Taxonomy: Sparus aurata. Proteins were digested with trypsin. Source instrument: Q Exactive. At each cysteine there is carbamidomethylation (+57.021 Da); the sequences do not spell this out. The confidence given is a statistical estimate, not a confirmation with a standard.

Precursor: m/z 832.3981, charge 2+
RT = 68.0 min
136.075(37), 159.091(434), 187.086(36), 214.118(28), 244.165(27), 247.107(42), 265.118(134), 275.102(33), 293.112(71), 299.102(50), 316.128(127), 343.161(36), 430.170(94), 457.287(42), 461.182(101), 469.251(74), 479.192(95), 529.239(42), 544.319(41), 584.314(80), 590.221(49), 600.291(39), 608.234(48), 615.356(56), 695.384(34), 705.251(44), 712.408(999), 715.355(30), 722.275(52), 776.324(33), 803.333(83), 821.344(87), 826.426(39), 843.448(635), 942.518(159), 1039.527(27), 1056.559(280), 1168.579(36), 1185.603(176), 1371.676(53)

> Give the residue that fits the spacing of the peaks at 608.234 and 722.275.
The spacing comes out at 114.041. That corresponds to asparagine (N), residue mass 114.043.

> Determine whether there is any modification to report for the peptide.
None.

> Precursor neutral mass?
From (m/z − 1.00728) × 2 we get 1662.782 Da.

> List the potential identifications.
EYWENVMPASGRPK (prob. 99%)

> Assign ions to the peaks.
imm Y 136.075
imm W 159.091
int NV 214.118
y2 244.165
a2 265.118
b2-H2O 275.102
b2 293.112
int WE 316.128
int ENV 343.161
int WEN 430.170
y4 457.287
b3-H2O 461.182
int PASGR 469.251
b3 479.192
int WENV 529.239
y5 544.319
b4-H2O 590.221
b4 608.234
y6 615.356
y7-NH3 695.384
b5-NH3 705.251
y7 712.408
b5 722.275
b6-H2O 803.333
b6 821.344
y8-NH3 826.426
y8 843.448
y9 942.518
y10-NH3 1039.527
y10 1056.559
y11-NH3 1168.579
y11 1185.603
y12 1371.676

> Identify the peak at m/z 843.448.
m/z 843.448 is y8: the last 8 residues (MPASGRPK), charge 1+.

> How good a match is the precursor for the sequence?
The computed m/z is 832.3985; the error is therefore -0.5 ppm.

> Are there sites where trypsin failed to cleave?
None present.

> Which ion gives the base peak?
The peak at m/z 712.408 comes from y7, that is, the last 7 residues (PASGRPK), charge 1+.